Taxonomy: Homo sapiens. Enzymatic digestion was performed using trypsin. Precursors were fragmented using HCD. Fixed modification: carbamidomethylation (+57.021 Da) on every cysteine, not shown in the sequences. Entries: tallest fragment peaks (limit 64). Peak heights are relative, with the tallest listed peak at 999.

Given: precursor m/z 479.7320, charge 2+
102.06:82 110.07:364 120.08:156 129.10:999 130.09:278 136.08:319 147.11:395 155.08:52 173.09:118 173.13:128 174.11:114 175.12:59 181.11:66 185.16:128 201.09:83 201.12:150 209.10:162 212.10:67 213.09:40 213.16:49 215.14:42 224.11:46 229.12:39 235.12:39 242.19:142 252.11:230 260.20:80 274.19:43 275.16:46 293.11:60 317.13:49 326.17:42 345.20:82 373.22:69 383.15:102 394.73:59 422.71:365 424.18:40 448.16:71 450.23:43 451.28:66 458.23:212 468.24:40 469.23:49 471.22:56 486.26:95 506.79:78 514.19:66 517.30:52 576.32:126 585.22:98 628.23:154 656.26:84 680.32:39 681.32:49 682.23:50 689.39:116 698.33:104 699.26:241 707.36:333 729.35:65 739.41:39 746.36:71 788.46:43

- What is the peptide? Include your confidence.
  [Carbamyl]-AHMMNAIK [99%]

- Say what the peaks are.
  y_1 147.11, y_2 260.20, y_5 576.32, y_6 707.36, y_7++ 422.71, b_2 252.11, b_3 383.15, b_4 514.19, b_5 628.23, b_6 699.26, y_1-H2O 129.10, y_1-NH3 130.09, y_2-H2O 242.19, a_2 224.11, parent-NH3++ 471.22, internal MNA 317.13, internal MMNA 448.16, imm H 110.07

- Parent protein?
  Probable rRNA-processing protein EBP2 (EBNA1BP2, Q99848), residues 193 to 200.

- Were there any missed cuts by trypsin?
  No site was missed.

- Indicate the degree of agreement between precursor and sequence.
  Computed m/z 479.7335, giving -3.1 ppm error.

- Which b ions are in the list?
  b2, b3, b4, b5 and b6.